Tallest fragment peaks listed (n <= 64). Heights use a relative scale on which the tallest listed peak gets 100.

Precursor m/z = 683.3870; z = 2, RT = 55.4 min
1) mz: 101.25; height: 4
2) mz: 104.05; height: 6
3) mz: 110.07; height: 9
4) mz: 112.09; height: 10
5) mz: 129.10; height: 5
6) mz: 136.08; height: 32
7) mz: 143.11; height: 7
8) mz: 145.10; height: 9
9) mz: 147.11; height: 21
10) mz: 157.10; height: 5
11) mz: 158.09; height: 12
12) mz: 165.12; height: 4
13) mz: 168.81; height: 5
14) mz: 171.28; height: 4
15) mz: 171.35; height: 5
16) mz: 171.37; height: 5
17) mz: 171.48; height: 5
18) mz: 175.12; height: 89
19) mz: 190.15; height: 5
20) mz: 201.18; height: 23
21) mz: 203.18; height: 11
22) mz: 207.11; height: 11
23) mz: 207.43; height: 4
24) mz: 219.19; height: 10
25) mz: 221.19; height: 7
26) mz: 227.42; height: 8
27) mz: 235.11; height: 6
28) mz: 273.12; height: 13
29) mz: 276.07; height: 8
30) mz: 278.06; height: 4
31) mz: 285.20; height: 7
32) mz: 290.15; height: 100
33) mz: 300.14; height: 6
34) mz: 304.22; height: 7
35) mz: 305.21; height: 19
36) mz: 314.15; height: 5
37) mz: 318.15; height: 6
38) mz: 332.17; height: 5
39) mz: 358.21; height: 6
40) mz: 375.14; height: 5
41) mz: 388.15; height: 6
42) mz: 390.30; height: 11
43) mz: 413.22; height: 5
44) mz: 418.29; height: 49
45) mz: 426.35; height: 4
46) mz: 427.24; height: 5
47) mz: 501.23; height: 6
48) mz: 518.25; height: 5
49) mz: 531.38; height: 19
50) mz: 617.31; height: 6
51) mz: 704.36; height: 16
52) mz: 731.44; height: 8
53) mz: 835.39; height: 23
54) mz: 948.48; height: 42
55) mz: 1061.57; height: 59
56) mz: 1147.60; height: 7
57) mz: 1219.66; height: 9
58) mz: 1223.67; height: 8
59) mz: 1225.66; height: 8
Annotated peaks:
175.12	y1 +R
290.15	y2 +D
518.25	y4 +LD
617.31	y5 +V
704.36	y6 +S
835.39	y7 +M
948.48	y8 +I
418.29	b1 +[iTRAQ8plex]-I
531.38	b2 +I
158.09	y1-NH3
273.12	y2-NH3
388.15	y3-NH3
501.23	y4-NH3
731.44	b4-H2O
390.30	a1
300.14	int(MSV-H2O)
318.15	int(MSV)
104.05	immonium M
112.09	immonium R-NH3
305.21	whole tag
Rank 1: [iTRAQ8plex]-IIMSVLDDR - firm
PTMs: an iTRAQ 8-plex tag on the N-terminus; Mass error: -3.4 ppm; Cleavages seen: 7 of 8; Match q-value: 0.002; Precursor neutral mass: 1364.759 Da; Order not shown by the fragments: L6-D7

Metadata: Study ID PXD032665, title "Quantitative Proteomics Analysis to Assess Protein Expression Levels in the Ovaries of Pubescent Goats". Material from Capra hircus was analysed. Experimental condition: strain: Anhui white goat; material: ovary; itraq mix: prepubertal and pubertal ovaries. Digestion of the proteins employed trypsin. Instrument = Q Exactive HF.